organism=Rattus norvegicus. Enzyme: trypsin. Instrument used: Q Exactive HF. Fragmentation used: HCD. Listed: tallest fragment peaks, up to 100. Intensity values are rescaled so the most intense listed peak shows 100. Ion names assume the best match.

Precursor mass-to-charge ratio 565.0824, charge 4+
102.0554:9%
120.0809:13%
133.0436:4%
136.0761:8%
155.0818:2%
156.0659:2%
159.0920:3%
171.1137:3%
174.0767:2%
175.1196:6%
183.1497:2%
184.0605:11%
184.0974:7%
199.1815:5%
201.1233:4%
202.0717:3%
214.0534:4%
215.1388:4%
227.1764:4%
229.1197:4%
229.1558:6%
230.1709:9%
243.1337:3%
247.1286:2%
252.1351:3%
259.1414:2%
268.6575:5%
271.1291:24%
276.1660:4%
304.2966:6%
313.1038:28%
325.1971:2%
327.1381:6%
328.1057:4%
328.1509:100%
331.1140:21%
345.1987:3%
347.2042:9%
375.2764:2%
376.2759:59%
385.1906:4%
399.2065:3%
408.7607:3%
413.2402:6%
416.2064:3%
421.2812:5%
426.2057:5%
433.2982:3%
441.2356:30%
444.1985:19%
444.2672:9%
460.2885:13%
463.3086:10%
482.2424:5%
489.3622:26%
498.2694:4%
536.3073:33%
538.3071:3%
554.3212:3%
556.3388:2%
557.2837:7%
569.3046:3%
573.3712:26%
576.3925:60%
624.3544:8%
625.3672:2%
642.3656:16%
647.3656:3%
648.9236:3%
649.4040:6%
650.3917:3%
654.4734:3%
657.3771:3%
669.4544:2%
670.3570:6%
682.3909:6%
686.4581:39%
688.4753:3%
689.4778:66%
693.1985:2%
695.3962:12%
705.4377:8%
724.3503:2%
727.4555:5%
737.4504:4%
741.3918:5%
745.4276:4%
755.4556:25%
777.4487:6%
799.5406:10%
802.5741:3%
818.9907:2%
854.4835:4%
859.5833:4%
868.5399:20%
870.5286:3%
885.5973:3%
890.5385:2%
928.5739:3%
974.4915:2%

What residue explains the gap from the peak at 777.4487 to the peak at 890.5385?
gap=113.0898; residue=leucine or isoleucine (L/I); residue mass=113.0841

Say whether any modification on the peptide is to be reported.
Yes, it carries a TMT 6/10/11-plex tag on the N-terminus, carbamidomethylation on C16 and a TMT 6/10/11-plex tag on K17.

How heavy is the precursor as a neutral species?
Computed: 2256.300 Da. Method: (m/z − 1.00728) × 4.

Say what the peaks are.
- 376.2759: y1+
- 536.3073: y2+
- 268.6575: y2++
- 325.1971: y3++
- 777.4487: y5+
- 890.5385: y6+
- 695.3962: y11++
- 345.1987: b1+
- 444.2672: b2+
- 642.3656: b4+
- 755.4556: b5+
- 868.5399: b6+
- 624.3544: b4-H2O+
- 737.4504: b5-H2O+
- 727.4555: a5+
- 252.1351: internal-PPG
- 399.2065: internal-PPGF
- 421.2812: internal-ILPP
- 120.0809: Imm-F
- 133.0436: Imm-C(cam)
- 230.1709: whole tag

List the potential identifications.
  [TMT6plex]-DVPTILPPGFTIGAIC[Carbamidomethyl]K[TMT6plex]	99%

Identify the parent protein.
Porphobilinogen deaminase (Hmbs, P19356), residues 99 to 115.